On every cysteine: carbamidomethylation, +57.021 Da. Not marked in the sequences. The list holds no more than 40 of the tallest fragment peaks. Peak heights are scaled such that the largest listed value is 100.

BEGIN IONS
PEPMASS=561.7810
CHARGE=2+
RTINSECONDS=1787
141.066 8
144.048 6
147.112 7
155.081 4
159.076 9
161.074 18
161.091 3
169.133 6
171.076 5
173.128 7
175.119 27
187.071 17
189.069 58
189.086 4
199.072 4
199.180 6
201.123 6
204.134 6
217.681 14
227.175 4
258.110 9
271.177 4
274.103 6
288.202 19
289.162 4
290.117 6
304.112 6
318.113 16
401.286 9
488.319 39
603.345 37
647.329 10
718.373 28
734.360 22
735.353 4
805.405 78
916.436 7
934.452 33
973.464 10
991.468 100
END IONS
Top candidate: TSSISGPFGNR
Reliability: 90%
Calculated mass: 1121.5465 Da | Precursor mass error: +0.8 ppm | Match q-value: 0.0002 | Protein's organism: Bos taurus | Observed mass: 1121.547 Da | Stretches of unproven order: T1-S2, S3-I4, G6-G9
Ion assignments:
175.119: y1
734.360: y7
647.329: y6
258.110: b3-H2O
171.076: b2-H2O
289.162: y2
189.086: b2
161.091: a2
Probably mixed in: MGESDDSILR (2+), giving b2 189.069, y2 288.202, b3 318.113, y3 401.286, y4 488.319, y5 603.345, y6 718.373, y7 805.405, y8 934.452, y9 991.468

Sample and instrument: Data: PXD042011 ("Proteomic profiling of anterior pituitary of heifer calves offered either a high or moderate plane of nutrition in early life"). The sample derives from Bos taurus. Conditions of this sample: material: anterior pituitary; time: 21 weeks of age. Cleaved with trypsin. Instrument and fragmentation method: Q Exactive HF, HCD.